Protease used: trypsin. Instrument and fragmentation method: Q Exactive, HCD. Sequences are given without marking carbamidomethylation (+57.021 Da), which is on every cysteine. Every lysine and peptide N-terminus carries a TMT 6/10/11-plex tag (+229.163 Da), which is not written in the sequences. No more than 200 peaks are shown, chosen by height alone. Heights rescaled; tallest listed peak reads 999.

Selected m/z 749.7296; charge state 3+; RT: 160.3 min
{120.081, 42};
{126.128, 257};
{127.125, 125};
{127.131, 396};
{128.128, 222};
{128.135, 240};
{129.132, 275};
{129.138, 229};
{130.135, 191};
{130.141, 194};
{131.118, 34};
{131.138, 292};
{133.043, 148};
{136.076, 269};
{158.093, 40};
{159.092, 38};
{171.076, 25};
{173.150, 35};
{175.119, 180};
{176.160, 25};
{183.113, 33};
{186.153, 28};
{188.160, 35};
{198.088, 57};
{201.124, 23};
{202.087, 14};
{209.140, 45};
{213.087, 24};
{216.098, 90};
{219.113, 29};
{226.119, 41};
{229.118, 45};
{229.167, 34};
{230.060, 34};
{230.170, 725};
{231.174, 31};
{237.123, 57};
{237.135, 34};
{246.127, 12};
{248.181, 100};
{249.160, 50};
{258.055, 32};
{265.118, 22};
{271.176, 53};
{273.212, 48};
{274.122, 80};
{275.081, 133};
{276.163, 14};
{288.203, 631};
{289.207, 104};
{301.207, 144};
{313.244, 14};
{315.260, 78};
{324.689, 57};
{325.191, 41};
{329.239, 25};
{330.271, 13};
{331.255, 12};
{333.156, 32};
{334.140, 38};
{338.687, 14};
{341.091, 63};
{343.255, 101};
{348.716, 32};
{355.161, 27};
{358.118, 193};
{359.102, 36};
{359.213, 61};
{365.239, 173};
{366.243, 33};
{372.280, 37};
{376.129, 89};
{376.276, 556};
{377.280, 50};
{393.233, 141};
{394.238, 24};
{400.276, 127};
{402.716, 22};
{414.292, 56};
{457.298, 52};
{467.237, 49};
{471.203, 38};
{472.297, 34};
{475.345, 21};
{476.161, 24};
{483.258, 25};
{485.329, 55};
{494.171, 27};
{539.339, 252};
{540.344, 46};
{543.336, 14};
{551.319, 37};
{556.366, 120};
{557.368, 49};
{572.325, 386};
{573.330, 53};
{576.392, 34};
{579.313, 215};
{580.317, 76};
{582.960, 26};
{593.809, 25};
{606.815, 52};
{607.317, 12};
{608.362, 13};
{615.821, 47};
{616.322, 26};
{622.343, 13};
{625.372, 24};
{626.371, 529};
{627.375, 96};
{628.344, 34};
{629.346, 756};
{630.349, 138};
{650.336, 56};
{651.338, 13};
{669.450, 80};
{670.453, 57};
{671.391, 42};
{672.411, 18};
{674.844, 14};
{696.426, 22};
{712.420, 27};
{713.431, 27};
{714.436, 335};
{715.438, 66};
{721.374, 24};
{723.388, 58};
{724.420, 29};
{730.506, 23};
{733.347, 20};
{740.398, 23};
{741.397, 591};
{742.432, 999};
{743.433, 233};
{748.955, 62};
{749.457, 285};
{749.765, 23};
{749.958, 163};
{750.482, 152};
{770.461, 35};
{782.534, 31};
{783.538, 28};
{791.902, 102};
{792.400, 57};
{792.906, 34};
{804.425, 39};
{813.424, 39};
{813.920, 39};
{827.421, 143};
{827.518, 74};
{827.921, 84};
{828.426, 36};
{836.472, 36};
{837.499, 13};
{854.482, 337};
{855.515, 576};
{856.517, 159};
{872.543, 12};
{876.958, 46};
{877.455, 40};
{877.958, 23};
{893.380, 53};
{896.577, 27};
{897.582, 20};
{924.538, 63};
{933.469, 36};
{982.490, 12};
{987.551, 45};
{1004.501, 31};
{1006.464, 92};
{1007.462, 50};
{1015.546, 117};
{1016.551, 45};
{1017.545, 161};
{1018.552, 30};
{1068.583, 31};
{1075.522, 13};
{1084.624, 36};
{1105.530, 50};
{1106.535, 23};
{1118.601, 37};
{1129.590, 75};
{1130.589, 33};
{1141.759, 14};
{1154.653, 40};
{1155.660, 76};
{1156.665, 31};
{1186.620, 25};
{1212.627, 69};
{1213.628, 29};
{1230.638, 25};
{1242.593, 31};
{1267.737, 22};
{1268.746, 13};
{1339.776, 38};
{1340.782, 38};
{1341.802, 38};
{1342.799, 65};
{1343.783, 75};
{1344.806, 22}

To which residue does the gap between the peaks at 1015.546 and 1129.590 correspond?
It works out to 114.044, which fits asparagine (N) (residue mass 114.043).

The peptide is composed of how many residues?
It contains 16 residues.

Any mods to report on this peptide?
None to report.

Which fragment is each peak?
376.276 → y1 +K
539.339 → y2 +Y
626.371 → y3 +S
741.397 → y4 +D
854.482 → y5 +I
1017.545 → y6 +Y
1118.601 → y7 +T
301.207 → b1 +A
400.276 → b2 +V
457.298 → b3 +G
572.325 → b4 +D
629.346 → b5 +G
742.432 → b6 +I
855.515 → b7 +L
1015.546 → b8 +C
1129.590 → b9 +N
1230.638 → b10 +T
608.362 → y3-18
723.388 → y4-18
836.472 → y5-18
724.420 → b6-18
837.499 → b7-18
1212.627 → b10-18
273.212 → a1
372.280 → a2
714.436 → a6
827.518 → a7
987.551 → a8
198.088 → int NT-18
201.124 → int ID-28
216.098 → int NT
229.118 → int ID
237.123 → int TY-28
246.127 → int LC-28
265.118 → int TY
274.122 → int LC
275.081 → int CN
358.118 → int CNT-18
376.129 → int CNT
133.043 → C(cam) immonium
136.076 → Y immonium
230.170 → whole tag
126.128 → tag reporter
127.125 → tag reporter
127.131 → tag reporter
128.128 → tag reporter
128.135 → tag reporter
129.132 → tag reporter
129.138 → tag reporter
130.135 → tag reporter
130.141 → tag reporter
131.138 → tag reporter
231.174 → whole tag isotope
377.280 → y1 isotope
540.344 → y2 isotope
573.330 → b4 isotope
627.375 → y3 isotope
630.349 → b5 isotope
715.438 → a6 isotope
743.433 → b6 isotope
856.517 → b7 isotope
1016.551 → b8 isotope
1018.552 → y6 isotope
1130.589 → b9 isotope
1213.628 → b10-18 isotope

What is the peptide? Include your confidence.
1) AVGDGILCNTYIDSYK (prob. 0.99)
Probably co-isolated: IAAAILNTPDLR (2+), giving y1 175.119, y2 288.203, b2 414.292, b3 485.329, b4 556.366, b5 669.450, b6 782.534, b7 896.577, y11 1154.653